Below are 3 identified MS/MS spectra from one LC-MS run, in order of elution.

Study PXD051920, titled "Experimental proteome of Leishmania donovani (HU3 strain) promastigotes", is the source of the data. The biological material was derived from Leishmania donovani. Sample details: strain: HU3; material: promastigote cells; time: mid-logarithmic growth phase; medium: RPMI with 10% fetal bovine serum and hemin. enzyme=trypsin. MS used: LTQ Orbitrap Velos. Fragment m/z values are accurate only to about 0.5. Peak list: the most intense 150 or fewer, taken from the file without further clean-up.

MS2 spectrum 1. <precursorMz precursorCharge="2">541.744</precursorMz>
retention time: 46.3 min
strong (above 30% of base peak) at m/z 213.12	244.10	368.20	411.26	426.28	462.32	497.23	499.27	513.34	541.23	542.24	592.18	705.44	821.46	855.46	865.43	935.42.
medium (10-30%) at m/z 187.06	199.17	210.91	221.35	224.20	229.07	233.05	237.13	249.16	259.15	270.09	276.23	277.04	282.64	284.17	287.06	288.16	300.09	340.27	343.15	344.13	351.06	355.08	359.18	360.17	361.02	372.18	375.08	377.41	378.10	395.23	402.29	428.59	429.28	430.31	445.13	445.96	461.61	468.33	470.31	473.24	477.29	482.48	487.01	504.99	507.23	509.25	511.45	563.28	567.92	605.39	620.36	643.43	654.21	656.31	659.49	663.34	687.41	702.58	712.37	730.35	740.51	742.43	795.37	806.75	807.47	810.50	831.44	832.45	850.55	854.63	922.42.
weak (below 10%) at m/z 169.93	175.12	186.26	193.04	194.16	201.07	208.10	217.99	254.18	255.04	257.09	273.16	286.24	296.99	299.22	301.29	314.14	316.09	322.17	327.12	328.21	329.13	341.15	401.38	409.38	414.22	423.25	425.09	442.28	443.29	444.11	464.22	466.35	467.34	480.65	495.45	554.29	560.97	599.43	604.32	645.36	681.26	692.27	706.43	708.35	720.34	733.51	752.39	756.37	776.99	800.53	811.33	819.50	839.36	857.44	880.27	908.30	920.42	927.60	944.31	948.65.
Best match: C[Carbamidomethyl]GC[Carbamidomethyl]IYGGAPK (99%)
Labelled peaks:
217.99	b2
244.10	y2
360.17	b3-H2O
372.18	y4
378.10	b3
429.28	y5
473.24	b4-H2O
592.18	y6
654.21	b5
705.44	y7
706.43	y7 M+1
839.36	b8
865.43	y8
922.42	y9

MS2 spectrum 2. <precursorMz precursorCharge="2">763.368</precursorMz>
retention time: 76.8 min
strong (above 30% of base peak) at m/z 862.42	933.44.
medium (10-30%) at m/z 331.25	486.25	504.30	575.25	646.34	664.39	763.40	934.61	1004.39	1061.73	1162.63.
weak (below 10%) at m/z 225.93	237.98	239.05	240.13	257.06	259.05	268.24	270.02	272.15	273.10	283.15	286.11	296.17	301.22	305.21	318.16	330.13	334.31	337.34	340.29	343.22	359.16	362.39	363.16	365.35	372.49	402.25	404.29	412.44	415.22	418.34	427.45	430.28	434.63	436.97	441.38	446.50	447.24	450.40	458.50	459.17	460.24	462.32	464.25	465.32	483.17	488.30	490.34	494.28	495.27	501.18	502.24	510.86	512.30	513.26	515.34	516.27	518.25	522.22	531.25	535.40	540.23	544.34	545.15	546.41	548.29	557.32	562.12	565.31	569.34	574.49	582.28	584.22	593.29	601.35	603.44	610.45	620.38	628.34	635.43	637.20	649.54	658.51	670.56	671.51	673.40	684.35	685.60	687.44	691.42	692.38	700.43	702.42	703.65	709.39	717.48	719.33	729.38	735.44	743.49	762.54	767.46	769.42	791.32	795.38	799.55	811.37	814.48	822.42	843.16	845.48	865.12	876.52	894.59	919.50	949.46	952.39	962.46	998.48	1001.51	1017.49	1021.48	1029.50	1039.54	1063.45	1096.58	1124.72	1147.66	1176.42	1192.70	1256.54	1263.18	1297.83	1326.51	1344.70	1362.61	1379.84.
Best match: EAYTGAAPMTAESVK (90%)
Labelled peaks:
447.24	b4-H2O
504.30	b5-H2O
516.27	y5-NH3
522.22	b5
531.25	y11 2+
575.25	b6-H2O
593.29	b6
646.34	b7-H2O
664.39	b7
862.42	y8
933.44	y9
934.61	y9 M+1
1004.39	y10
1061.73	y11
1162.63	y12

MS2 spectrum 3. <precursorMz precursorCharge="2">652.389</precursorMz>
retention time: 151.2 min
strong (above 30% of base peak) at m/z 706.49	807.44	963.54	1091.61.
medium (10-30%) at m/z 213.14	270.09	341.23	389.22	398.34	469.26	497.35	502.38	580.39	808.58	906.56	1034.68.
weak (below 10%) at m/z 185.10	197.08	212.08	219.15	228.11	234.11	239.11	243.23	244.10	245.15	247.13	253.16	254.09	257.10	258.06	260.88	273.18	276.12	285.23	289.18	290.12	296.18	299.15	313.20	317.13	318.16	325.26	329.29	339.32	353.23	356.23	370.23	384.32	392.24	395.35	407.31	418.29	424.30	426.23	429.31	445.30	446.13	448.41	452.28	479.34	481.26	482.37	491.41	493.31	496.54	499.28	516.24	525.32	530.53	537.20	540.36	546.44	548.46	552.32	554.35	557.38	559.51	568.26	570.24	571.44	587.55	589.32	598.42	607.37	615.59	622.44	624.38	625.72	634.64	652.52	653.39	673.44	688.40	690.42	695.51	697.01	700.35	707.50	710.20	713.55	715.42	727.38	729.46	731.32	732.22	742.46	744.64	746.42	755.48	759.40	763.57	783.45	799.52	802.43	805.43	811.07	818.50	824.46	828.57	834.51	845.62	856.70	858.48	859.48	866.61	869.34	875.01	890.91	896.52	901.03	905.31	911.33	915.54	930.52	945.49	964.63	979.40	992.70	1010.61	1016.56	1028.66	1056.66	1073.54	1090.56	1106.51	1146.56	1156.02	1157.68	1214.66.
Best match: VLGAGVTGFLIEK (99%)
Labelled peaks:
213.14	b2
270.09	b3
276.12	y2
313.20	a4
341.23	b4
370.23	a5
389.22	y3
398.34	b5
479.34	b6-H2O
497.35	b6
502.38	y4
580.39	b7-H2O
598.42	b7
688.40	y6-H2O
706.49	y6
707.50	y6 M+1
802.43	b9
807.44	y7
808.58	y7 M+1
906.56	y8
915.54	b10
963.54	y9
964.63	y9 M+1
1010.61	b11-H2O
1016.56	y10-H2O
1028.66	b11
1034.68	y10
1091.61	y11
1157.68	b12